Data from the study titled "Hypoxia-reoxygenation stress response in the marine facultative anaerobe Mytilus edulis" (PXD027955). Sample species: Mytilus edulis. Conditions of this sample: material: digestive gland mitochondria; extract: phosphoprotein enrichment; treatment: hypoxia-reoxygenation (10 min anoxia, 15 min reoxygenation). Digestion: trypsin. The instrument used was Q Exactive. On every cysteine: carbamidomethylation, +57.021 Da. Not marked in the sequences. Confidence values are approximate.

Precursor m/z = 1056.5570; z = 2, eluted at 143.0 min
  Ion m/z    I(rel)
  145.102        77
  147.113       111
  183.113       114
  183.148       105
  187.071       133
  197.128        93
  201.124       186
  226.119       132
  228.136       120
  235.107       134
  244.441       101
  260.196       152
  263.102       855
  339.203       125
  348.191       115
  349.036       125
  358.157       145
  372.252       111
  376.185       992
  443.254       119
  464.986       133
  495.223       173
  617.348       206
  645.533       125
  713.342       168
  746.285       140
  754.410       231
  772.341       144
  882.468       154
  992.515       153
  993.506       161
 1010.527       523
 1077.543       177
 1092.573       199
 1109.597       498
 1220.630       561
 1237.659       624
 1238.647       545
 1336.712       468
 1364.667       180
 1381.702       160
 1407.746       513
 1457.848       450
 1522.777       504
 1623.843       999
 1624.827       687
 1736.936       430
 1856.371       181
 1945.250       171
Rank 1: FDIITDAVQVQQHLEDLK, probability 0.99
Monoisotopic mass: 2111.0899 Da
Backbone bonds with an ion: 14 of 17
Organism: Mytilus edulis
Order taken from the database: F1-D2, L14-D16
Peak assignments:
y1: 147.113
internal DA: 187.071
internal VQ: 228.136
a2: 235.107
y2: 260.196
b2: 263.102
a3: 348.191
b3: 376.185
internal HLED: 495.223
y5: 617.348
y6: 754.410
y7: 882.468
y8-H2O: 992.515
y8-NH3: 993.506
y8: 1010.527
y9-NH3: 1092.573
y9: 1109.597
y10-NH3: 1220.630
y10: 1237.659
y11: 1336.712
y12: 1407.746
y13: 1522.777
y14: 1623.843
y15: 1736.936